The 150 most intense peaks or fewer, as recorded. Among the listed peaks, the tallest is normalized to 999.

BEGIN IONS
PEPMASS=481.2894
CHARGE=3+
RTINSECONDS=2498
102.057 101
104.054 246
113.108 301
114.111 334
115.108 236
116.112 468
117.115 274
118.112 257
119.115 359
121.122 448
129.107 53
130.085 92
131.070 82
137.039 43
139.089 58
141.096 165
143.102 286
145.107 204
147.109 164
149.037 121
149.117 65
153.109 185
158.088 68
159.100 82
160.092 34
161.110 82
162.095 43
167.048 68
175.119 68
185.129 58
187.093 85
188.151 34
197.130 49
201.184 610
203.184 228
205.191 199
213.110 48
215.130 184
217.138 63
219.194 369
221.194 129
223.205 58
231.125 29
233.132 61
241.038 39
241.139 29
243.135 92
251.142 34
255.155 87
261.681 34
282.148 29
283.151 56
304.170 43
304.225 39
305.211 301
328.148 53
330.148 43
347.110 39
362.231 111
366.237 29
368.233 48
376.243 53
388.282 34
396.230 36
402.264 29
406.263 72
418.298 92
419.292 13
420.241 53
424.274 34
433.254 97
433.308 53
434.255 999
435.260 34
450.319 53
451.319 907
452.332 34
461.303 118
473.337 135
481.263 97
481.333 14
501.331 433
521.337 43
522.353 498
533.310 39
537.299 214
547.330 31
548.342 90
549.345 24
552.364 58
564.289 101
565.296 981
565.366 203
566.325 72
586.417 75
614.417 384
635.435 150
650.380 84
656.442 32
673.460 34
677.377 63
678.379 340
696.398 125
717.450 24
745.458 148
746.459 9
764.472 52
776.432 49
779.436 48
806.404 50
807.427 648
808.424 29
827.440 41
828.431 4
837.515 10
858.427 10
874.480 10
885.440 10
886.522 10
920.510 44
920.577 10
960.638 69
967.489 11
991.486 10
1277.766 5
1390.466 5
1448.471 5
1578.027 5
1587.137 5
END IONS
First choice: [+304.2054]-EMLELAK[+304.2054]
ID confidence: near certain, 99%
Next best: none
Mods: an iTRAQ 8-plex tag on the N-terminus and an iTRAQ 8-plex tag on K7 | Elemental formula: C50[13C]14H112N14[15N]2O18S | Mass error: -0.5 ppm | Bonds covered: 6 of 6 | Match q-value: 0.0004 | Protein's organism: Homo sapiens | Residues the ladder does not order: none
Peak assignments: 451.319 is y1, 522.353 is y2, 261.681 is y2²⁺, 635.435 is y3, 764.472 is y4, 434.255 is b1, 565.296 is b2, 678.379 is b3, 807.427 is b4, 920.510 is b5, 433.308 is y1-H2O, 406.263 is a1, 537.299 is a2, 650.380 is a3, 104.054 is Imm-M, 305.211 is tag ion, 113.108 is reporter, 114.111 is reporter, 115.108 is reporter, 116.112 is reporter, 117.115 is reporter, 118.112 is reporter, 119.115 is reporter, 121.122 is reporter, 435.260 is b1+i, 808.424 is b4+i

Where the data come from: The sample material stems from Homo sapiens. Recorded for this sample: strain: Calu-3; material: cells. Digestion enzyme: trypsin. Mass spectrometer: TripleTOF 5600.